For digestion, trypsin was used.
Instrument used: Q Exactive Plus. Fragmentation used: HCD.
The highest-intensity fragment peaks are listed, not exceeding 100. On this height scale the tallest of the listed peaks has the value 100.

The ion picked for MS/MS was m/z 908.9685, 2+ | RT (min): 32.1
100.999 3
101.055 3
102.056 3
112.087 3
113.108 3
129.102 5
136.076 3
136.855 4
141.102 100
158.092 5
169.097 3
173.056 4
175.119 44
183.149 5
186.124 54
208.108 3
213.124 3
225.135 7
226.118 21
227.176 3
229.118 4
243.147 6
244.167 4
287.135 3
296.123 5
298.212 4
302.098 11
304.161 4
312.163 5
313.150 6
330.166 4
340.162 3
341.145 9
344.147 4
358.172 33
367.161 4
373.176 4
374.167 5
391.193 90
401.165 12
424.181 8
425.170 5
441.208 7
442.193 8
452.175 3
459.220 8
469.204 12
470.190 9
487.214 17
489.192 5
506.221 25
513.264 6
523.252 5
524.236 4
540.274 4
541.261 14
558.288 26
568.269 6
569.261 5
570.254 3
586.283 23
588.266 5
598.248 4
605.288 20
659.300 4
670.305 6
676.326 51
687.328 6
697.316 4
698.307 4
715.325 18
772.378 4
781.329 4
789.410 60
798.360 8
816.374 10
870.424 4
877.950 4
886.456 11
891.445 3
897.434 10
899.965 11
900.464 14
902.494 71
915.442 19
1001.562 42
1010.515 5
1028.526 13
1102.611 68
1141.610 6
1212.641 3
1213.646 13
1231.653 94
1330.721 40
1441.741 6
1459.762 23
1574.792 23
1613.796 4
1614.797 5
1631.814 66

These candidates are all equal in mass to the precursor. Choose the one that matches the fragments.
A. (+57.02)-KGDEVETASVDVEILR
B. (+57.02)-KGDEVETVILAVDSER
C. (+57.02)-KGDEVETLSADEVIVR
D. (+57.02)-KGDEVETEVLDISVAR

Selected: B, (+57.02)-KGDEVETVILAVDSER. Matches (b and y ions) = 15 for A, 26 for B, 16 for C and 15 for D.

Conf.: 90%
Annotation: 102.056 imm. E, 112.087 imm. R-NH3, 158.092 y1-NH3, 173.056 int GD, 175.119 y1, 186.124 b1, 225.135 b2-H2O, 226.118 b2-NH3, 227.176 int IL, 229.118 int EV, 243.147 b2, 287.135 y2-NH3, 298.212 int ILA, 302.098 int GDE, 304.161 y2, 330.166 int VET, 340.162 b3-H2O, 341.145 b3-NH3, 344.147 int DEV, 358.172 b3, 374.167 y3-NH3, 391.193 y3, 401.165 int GDEV, 459.220 a4, 469.204 b4-H2O, 470.190 b4-NH3, 487.214 b4, 489.192 y4-NH3, 506.221 y4, 558.288 a5, 568.269 b5-H2O, 569.261 b5-NH3, 586.283 b5, 588.266 y5-NH3, 605.288 y5, 659.300 y6-NH3, 676.326 y6, 687.328 a6, 697.316 b6-H2O, 715.325 b6, 772.378 y7-NH3, 789.410 y7, 798.360 b7-H2O, 816.374 b7, 897.434 b8-H2O, 899.965 precursor-H2O++, 900.464 precursor-H2O++ isotope, 902.494 y8, 915.442 b8, 1001.562 y9, 1010.515 b9-H2O, 1028.526 b9, 1102.611 y10, 1141.610 b10, 1212.641 b11, 1213.646 y11-H2O, 1231.653 y11, 1330.721 y12, 1441.741 y13-H2O, 1459.762 y13, 1574.792 y14, 1613.796 y15-H2O, 1614.797 y15-NH3, 1631.814 y15